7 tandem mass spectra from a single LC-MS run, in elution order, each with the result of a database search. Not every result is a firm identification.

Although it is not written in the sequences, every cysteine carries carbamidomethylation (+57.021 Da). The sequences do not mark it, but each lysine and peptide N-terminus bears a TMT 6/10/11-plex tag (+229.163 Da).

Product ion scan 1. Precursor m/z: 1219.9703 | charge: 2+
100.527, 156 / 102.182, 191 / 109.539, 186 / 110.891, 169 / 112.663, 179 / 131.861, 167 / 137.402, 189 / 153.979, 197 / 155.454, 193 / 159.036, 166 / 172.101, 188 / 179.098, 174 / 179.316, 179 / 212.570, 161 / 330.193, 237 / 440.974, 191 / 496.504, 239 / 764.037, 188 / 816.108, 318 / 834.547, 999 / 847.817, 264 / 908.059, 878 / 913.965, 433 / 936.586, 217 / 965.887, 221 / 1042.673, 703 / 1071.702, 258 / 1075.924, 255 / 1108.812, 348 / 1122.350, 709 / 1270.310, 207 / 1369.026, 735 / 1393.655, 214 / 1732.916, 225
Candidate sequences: unassigned

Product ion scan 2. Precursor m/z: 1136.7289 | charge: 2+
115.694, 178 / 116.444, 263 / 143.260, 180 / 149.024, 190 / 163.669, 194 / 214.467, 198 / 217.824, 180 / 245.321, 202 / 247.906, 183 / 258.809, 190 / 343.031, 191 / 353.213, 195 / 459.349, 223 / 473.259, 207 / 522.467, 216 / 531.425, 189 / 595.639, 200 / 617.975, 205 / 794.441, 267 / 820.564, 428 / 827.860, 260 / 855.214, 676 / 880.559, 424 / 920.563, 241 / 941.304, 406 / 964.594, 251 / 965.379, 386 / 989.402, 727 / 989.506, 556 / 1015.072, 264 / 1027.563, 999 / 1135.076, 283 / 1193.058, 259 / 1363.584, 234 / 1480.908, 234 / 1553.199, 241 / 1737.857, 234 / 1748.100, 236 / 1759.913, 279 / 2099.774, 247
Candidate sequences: no confident match

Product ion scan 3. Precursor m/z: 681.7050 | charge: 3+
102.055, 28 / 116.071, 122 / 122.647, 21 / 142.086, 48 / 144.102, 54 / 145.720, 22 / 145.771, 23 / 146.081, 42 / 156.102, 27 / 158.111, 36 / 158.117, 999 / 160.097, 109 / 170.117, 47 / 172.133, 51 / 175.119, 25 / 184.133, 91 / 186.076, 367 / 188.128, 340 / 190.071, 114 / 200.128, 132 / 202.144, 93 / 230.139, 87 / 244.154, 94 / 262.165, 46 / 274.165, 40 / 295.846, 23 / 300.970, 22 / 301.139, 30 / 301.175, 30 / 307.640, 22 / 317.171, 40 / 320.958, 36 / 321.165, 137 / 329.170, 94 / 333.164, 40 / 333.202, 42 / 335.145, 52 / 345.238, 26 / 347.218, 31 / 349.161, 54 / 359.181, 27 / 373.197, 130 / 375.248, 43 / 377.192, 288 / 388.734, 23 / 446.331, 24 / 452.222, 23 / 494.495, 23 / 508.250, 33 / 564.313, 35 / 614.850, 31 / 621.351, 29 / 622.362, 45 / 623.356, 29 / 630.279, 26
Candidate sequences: no peptide assigned

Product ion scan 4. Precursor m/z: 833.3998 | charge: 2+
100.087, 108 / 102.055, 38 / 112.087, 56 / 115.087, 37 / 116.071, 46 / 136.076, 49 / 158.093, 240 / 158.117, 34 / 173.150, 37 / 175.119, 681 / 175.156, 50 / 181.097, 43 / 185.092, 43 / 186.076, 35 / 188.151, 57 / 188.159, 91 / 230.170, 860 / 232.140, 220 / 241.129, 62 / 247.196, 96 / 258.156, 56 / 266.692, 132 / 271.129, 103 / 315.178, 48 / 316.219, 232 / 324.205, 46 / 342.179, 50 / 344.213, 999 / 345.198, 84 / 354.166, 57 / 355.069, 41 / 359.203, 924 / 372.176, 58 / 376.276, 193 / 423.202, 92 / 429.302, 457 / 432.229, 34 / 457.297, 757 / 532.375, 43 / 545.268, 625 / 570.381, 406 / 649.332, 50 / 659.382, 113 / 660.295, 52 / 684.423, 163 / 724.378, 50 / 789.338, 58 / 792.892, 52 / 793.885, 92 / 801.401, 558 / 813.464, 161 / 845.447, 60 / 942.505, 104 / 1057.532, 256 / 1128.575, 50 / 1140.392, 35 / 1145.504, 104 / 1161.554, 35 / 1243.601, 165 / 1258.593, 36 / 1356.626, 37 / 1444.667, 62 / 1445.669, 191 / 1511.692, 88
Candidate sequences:
  NIINEEDADTM[Oxidation]R (0.99)
Theoretical neutral mass: 1664.7879 Da
Peak identities:
* 344.21 = b1
* 359.20 = y3-CH4SO
* 230.17 = whole tag
* 457.30 = b2
* 175.12 = y1
* 545.27 = y5-CH4SO
* 801.40 = precursor-CH4SO^2
* 429.30 = a2
* 570.38 = b3
* 1057.53 = b7
* 158.09 = y1-NH3
* 316.22 = a1
* 1243.60 = b9
* 684.42 = b4
* 813.46 = b5
* 1145.50 = y10-CH4SO
* 942.51 = b6
* 423.20 = y3
* 789.34 = y7-CH4SO
* 112.09 = immonium R-NH3
* 258.16 = y2-CH4SO
* 660.30 = y6-CH4SO
* 1128.58 = b8
* 102.06 = immonium E
* 1258.59 = y11-CH4SO

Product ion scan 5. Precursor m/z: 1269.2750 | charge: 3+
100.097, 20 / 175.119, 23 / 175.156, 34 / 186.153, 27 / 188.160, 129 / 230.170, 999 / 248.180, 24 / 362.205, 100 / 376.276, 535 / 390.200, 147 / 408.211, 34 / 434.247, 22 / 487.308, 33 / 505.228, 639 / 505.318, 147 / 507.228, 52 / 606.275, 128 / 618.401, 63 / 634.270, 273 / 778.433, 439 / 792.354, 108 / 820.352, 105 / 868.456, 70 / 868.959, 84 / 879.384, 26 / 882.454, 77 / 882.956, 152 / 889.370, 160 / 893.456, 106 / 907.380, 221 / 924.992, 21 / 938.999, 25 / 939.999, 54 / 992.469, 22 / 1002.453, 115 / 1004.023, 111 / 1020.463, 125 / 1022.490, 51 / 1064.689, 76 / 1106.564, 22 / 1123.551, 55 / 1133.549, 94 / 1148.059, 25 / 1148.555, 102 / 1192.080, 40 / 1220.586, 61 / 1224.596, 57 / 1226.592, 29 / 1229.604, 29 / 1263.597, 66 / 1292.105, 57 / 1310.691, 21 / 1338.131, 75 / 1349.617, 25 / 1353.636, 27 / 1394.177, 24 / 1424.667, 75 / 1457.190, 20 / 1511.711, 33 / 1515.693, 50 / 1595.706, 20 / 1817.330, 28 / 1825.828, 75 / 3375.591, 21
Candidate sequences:
  CDEWSIISEGKIECESAETTEDCIEK (0.99)
Theoretical neutral mass: 3804.7989 Da
Peak identities:
* 230.17 = whole tag
* 505.23 = b2
* 376.28 = y1
* 778.43 = y4
* 634.27 = b3
* 907.38 = b5
* 889.37 = b5-H2O
* 882.96 = b11^2+i
* 390.20 = b1
* 505.32 = y2
* 606.28 = a3
* 1020.46 = b6
* 1002.45 = b6-H2O
* 792.35 = a4
* 893.46 = y5
* 820.35 = b4
* 362.21 = a1
* 1133.55 = b7
* 882.45 = b11^2
* 1424.67 = y10
* 1263.60 = precursor-NH3^3
* 618.40 = y3
* 1220.59 = b8
* 1224.60 = y8
* 1123.55 = y7
* 1192.08 = y16-NH3^2
* 1511.71 = y11
* 487.31 = y2-H2O
* 1353.64 = y9
* 879.38 = a5
* 939.00 = b12^2
* 1349.62 = b9
* 1148.06 = b15^2
* 992.47 = a6
* 1457.19 = b21^2

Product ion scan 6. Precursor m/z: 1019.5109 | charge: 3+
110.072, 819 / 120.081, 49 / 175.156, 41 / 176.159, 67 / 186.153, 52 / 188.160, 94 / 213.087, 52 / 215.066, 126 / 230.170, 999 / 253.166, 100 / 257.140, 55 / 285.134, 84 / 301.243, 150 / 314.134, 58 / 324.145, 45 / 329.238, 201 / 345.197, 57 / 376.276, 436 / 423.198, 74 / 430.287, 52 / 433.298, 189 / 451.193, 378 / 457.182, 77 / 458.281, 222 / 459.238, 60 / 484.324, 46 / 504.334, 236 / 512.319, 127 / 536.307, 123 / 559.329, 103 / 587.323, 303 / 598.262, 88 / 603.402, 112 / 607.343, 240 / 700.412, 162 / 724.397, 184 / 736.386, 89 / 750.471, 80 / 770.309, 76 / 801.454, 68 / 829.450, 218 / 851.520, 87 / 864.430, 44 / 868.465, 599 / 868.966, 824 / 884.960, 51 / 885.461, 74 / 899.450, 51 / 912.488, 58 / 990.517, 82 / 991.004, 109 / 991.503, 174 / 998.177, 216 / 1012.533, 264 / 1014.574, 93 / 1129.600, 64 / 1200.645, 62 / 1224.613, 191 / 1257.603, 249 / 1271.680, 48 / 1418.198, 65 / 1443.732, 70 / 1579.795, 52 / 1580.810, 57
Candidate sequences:
  VEELEM[Oxidation]TEDIRLEPDLYEACK (0.99)
Theoretical neutral mass: 3055.5136 Da
Peak identities:
* 230.17 = whole tag
* 868.97 = y12^2+i
* 868.47 = y12^2
* 376.28 = y1
* 587.32 = b3
* 1012.53 = y6
* 1257.60 = b9-CH4SO
* 607.34 = y3
* 458.28 = b2
* 829.45 = b5
* 998.18 = precursor-CH4SO^3
* 329.24 = b1
* 1224.61 = y8
* 700.41 = b4
* 301.24 = a1
* 512.32 = int(IRLE)
* 536.31 = y2
* 559.33 = a3
* 736.39 = y4
* 801.45 = a5
* 912.49 = b6-CH4SO
* 430.29 = a2
* 899.45 = y5

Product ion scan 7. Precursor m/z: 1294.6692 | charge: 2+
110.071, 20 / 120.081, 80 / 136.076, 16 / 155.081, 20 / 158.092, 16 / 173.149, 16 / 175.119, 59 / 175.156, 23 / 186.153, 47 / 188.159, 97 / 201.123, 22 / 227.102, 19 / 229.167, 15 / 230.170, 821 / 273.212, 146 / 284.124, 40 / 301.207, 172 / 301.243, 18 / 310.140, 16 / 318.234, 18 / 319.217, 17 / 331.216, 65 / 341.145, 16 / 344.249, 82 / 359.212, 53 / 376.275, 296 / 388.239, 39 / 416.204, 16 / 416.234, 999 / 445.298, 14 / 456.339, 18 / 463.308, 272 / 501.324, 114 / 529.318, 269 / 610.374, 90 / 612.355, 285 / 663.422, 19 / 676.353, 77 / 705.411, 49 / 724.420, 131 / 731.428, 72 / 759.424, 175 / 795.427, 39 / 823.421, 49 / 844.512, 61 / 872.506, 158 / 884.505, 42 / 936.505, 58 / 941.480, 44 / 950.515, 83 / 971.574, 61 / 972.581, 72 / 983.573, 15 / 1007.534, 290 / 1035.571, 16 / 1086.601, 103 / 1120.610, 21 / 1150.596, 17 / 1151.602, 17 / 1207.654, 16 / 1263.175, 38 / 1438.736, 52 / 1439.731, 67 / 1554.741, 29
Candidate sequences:
  ADIM[Oxidation]FLVDSSGSIGPENFSK (0.99)
Theoretical neutral mass: 2587.3246 Da
Peak identities:
* 416.23 = b2
* 230.17 = whole tag
* 376.28 = y1
* 1007.53 = y7
* 612.36 = b4-CH4SO
* 463.31 = y2
* 529.32 = b3
* 759.42 = b5-CH4SO
* 301.21 = b1
* 872.51 = b6-CH4SO
* 273.21 = a1
* 724.42 = y4
* 501.32 = a3
* 1086.60 = b8-CH4SO
* 610.37 = y3
* 950.52 = y6
* 120.08 = immonium F
* 676.35 = b4
* 972.58 = b7-CH4SO+i
* 1439.73 = y12+i
* 971.57 = b7-CH4SO
* 936.51 = b6
* 1438.74 = y12
* 823.42 = b5
* 284.12 = int(GPE)
* 795.43 = a5
* 388.24 = a2
* 201.12 = int(SI)
* 1120.61 = y8
* 155.08 = int(GP)
* 227.10 = int(PE)
* 1151.60 = b8+i
* 1150.60 = b8
* 341.15 = int(PEN)
* 1207.65 = y9
* 1035.57 = b7
* 445.30 = y2-H2O

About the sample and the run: Sample organism: Mus musculus. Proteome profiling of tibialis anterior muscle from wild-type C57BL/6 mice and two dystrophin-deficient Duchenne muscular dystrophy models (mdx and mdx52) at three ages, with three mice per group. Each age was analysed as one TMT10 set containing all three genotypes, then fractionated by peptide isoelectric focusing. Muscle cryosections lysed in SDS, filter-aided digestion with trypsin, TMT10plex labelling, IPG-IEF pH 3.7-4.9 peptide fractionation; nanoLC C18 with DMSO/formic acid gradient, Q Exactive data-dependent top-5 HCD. Proteins were proteolysed with trypsin. Fragmentation: HCD; instrument: Q Exactive.